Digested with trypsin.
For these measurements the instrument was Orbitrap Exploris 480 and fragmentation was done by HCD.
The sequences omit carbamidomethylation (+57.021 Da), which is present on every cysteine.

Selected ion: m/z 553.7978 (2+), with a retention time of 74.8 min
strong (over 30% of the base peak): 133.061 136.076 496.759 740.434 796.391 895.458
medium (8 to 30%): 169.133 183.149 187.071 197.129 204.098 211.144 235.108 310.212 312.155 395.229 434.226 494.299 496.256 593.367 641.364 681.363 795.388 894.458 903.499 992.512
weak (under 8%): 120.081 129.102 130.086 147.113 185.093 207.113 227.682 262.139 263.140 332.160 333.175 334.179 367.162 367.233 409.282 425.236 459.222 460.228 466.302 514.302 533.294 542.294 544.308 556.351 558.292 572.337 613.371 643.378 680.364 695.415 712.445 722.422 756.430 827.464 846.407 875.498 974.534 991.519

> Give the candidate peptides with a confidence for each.
FPSPLVVYAN, 99%

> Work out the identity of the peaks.
133.061 → y1
204.098 → y2
367.162 → y3
332.160 → b3
542.294 → b5
641.364 → b6
740.434 → b7
903.499 → b8
974.534 → b9
187.071 → y2-NH3
722.422 → b7-H2O
514.302 → a5
613.371 → a6
875.498 → a8
310.212 → internal-PLV
334.179 → internal-VYA
395.229 → internal-PSPL
409.282 → internal-PLVV
494.299 → internal-PSPLV
593.367 → internal-PSPLVV
643.378 → internal-PLVVYA
120.081 → immonium F
136.076 → immonium Y